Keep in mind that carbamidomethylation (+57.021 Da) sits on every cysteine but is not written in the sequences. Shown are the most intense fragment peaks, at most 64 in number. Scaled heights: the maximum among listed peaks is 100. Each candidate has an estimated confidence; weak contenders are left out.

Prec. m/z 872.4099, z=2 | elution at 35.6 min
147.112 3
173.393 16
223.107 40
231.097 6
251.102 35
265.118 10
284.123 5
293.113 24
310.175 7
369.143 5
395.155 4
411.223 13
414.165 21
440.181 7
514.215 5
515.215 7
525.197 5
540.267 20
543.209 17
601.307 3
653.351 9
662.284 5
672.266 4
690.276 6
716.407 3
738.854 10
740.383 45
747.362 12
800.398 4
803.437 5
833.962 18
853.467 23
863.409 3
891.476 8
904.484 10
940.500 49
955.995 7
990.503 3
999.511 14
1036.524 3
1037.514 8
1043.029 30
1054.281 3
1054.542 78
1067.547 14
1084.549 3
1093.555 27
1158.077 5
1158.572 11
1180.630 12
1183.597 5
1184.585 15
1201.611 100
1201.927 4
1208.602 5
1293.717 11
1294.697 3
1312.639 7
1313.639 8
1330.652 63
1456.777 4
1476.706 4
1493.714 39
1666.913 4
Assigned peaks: 147.112 = y1 | 310.175 = y2 | 411.223 = y3 | 540.267 = y4 | 653.351 = y5 | 740.383 = y6 | 853.467 = y7 | 940.500 = y8 | 1054.542 = y9 | 1201.611 = y10 | 601.307 = y10 2+ | 1330.652 = y11 | 1493.714 = y12 | 747.362 = y12 2+ | 251.102 = b2 | 414.165 = b3 | 543.209 = b4 | 690.276 = b5 | 1036.524 = y9-H2O | 1037.514 = y9-NH3 | 1183.597 = y10-H2O | 1184.585 = y10-NH3 | 1312.639 = y11-H2O | 738.854 = y12-NH3 2+ | 525.197 = b4-H2O | 672.266 = b5-H2O | 223.107 = a2 | 515.215 = a4 | 662.284 = a5 | 863.409 = precursor-H2O 2+ | 231.097 = int. ET | 265.118 = int. TY | 293.113 = int. YQ[Deamidated] | 440.181 = int. YQ[Deamidated]F | 1313.639 = y11-H2O isotope
Peptide call: SYYQ[Deamidated]FNSLSIETYK
Est. probability: 99%
Cleavages seen: 12 of 13 | Protein match: Uncharacterized protein (FEAC_18960, A0A0D8FVY4) | Location: 385-398 | Protein's organism: Ferrimicrobium acidiphilum | Neutral mass: 1742.805 Da

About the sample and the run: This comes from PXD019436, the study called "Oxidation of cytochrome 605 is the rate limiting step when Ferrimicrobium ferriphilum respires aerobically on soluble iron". Origin (species): Ferrimicrobium acidiphilum DSM 19497. Experimental condition: run type: fraction series; strain: DSM 19497; material: cells; fraction: basic reverse phase fraction 10. The peptides come from proteins digested with trypsin. Fragmentation was carried out by HCD, with Orbitrap Fusion as the instrument.